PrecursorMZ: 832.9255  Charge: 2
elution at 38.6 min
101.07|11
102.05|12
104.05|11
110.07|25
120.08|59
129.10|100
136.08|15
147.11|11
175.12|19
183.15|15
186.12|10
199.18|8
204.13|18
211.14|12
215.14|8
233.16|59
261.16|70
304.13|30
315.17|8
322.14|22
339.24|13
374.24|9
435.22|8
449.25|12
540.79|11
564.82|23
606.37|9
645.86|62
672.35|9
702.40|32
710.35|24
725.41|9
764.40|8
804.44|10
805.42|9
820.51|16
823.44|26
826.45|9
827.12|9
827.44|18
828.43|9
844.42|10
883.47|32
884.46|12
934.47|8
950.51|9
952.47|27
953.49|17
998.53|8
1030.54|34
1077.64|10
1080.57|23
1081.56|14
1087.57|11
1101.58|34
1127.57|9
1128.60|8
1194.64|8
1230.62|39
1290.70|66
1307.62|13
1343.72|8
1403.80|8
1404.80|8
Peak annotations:
102.05	immonium E
120.08	immonium F
129.10	y1-H2O
136.08	immonium Y
147.11	y1
304.13	b3-H2O
322.14	b3
435.22	b4
449.25	y3
672.35	y11^2
725.41	y5
826.45	y6
883.47	y7
1030.54	y8
1101.58	y9
1230.62	y10
1343.72	y11
ID: SSFIEAFGTYLC[+71.0371]KK [75%]

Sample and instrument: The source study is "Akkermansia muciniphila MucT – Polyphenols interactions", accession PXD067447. The sample was sourced from Akkermansia muciniphila ATCC BAA-835. Recorded for this sample: strain: MucT (ATCC BAA-835); material: cells; medium: basal medium; treatment: vehicle control; time: 21 h. The sample was digested using trypsin. The instrument in this experiment was Orbitrap Exploris 480; ions were fragmented by HCD.